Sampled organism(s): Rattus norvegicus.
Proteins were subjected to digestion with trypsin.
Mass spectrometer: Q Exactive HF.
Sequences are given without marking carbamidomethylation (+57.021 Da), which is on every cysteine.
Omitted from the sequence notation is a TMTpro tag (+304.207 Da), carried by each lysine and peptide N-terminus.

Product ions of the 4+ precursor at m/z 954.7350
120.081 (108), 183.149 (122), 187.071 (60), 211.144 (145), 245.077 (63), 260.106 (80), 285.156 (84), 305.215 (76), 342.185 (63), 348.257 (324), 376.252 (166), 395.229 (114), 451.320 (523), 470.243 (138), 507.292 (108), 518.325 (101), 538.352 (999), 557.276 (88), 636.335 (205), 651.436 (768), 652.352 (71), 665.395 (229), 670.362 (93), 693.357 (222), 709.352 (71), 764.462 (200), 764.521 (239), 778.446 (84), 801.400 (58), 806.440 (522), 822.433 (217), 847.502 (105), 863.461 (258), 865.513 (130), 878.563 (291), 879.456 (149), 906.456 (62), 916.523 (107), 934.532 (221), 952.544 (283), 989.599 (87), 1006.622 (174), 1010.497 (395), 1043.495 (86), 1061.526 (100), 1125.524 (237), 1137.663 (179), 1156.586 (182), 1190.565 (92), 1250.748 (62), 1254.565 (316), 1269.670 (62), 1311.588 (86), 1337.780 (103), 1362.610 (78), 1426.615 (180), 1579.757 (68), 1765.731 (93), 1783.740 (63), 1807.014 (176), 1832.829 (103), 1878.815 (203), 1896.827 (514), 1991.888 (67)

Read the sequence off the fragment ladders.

The uncharged mass of the precursor at m/z 954.7350 (4+) is 3814.911 Da.

y series, read from the C-terminus, starting from water plus a proton (19.018):
y1 451.320: +432.302 = K(+304.21)
y2 538.352: +87.032 = S
y3 651.436: +113.084 = L/I
y4 764.521: +113.085 = L/I
y5 878.563: +114.042 = N
y6 1006.622: +128.059 = Q
y7 1137.663: +131.041 = M
y8 1250.748: +113.085 = L/I
y9 1337.780: +87.032 = S
y(n) 1807.014: +469.234 = a gap of unknown composition
How far from the last y ion to MH+? 2008.90 = a gap of unknown composition

b-ion series, N-terminus onward, starting at 1.007 (a proton):
b1 376.252: +375.245 = A with the terminal +304.21
b2 507.292: +131.040 = M
b3 636.335: +129.043 = E
b4 693.357: +57.022 = G
b5 806.440: +113.083 = L/I
b6 863.461: +57.021 = G
b7 1010.497: +147.036 = M(+15.99)
b8 1125.524: +115.027 = D
b9 1254.565: +129.041 = E
b10 1311.588: +57.023 = G
b11 1426.615: +115.027 = D
b(n) 1783.740: +357.125 = a gap of unknown composition
b(n) 1896.827: +113.087 = L/I

Joining the ladders at b 1896.827 and y 1807.014: 113.08 = L/I

From these steps alone: AMEGLGM[Oxidation]DEGD[357.125]LL[469.234]SLMQNLLSK. I and L are not distinguished.

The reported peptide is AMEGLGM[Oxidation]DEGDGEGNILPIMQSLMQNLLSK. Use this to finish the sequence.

357.125: GEGN, 357.128 by calculation
469.234: PIMQ, 469.236 by calculation
Calculated mass 3814.911 Da; observed 3814.911 Da.

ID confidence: 99%
Explained peaks:
- internal LP-CO, 183.15
- internal EG, 187.07
- internal LP, 211.14
- internal DE, 245.08
- internal MQ, 260.11
- internal GNI, 285.16
- intact tag, 305.22
- internal PIM, 342.19
- a1, 348.26
- b1, 376.25
- y1, 451.32
- internal PIMQ, 470.24
- b2, 507.29
- y2, 538.35
- internal PIMQS, 557.28
- b3, 636.34
- y3, 651.44
- internal PIMQSL, 670.36
- b4, 693.36
- y4, 764.52
- a5, 778.45
- b5, 806.44
- b6, 863.46
- y5, 878.56
- y6-NH3, 989.60
- y6, 1006.62
- b7, 1010.50
- b8-CH4SO, 1061.53
- b8, 1125.52
- y7, 1137.66
- b9-CH4SO, 1190.57
- y8, 1250.75
- b9, 1254.57
- b10, 1311.59
- y9, 1337.78
- b11-CH4SO, 1362.61
- b11, 1426.62
- b15-H2O, 1765.73
- b15, 1783.74
- y13, 1807.01
- b16-CH4SO, 1832.83
- b16-H2O, 1878.82
- b16, 1896.83
- b17-H2O, 1991.89